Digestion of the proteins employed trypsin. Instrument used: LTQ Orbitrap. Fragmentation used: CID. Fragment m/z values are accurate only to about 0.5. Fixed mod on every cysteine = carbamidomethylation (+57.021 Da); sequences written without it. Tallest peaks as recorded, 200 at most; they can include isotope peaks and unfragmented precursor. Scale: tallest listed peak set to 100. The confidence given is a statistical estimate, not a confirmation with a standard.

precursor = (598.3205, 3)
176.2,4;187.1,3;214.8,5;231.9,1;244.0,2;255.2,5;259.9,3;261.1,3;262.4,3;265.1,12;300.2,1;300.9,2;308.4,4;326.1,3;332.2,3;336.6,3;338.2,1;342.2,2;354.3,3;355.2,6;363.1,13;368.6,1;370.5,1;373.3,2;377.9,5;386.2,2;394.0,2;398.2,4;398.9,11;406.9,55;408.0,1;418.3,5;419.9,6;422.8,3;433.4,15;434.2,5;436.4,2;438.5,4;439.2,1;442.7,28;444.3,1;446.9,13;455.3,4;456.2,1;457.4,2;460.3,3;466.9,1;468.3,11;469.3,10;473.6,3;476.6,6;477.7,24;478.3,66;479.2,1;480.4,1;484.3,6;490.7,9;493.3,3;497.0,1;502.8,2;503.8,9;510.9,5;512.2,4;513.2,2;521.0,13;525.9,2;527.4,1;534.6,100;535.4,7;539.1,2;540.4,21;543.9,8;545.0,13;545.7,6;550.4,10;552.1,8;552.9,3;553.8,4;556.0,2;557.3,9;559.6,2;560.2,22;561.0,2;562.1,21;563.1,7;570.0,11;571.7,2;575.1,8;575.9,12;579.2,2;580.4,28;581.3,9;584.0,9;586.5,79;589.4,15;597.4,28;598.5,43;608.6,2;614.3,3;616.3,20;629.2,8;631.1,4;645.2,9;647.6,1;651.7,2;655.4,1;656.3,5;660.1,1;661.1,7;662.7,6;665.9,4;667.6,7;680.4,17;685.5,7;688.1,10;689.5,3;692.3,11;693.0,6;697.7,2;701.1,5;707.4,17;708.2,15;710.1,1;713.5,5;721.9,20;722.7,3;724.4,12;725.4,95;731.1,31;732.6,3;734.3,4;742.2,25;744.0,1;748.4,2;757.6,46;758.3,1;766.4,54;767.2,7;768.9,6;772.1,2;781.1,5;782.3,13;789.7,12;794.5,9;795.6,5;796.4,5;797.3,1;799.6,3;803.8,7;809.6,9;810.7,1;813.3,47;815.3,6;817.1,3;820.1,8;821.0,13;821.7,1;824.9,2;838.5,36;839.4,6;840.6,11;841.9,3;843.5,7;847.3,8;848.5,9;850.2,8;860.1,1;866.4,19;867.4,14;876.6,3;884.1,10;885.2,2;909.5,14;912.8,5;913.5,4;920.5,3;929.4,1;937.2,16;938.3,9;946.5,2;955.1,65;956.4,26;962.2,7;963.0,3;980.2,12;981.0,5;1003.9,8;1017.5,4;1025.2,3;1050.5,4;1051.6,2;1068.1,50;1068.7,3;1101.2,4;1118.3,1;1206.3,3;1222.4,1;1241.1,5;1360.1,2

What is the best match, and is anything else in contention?
ITLANTQAAALYETANK, 99%

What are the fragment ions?
534.6 b11(2+), 725.4 y6, 478.3 b10(2+), 406.9 b8(2+), 766.4 b15(2+), 813.3 b8, 838.5 y7, 731.1 b14(2+), 442.7 b9(2+), 742.2 b7, 562.1 y5, 616.3 b12(2+), 866.4 b9-H2O, 909.5 y8, 867.4 b9-H2O M+1, 363.1 y6(2+), 980.2 y9, 789.7 y15(2+), 840.6 y16(2+), 490.7 y9(2+), 563.1 y5 M+1, 839.4 y7 M+1, 614.3 b6, 332.2 y3

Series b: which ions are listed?
b6, b7, b8, b9, b10, b11, b12, b14 and b15.

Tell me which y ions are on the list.
y3, y5, y6, y7, y8, y9, y15 and y16.

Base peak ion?
m/z 534.6, ion b11(2+), the first 11 residues (ITLANTQAAAL), charge 2+.

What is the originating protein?
Valine--tRNA ligase (valS, B2UMS7), residues 735 to 751.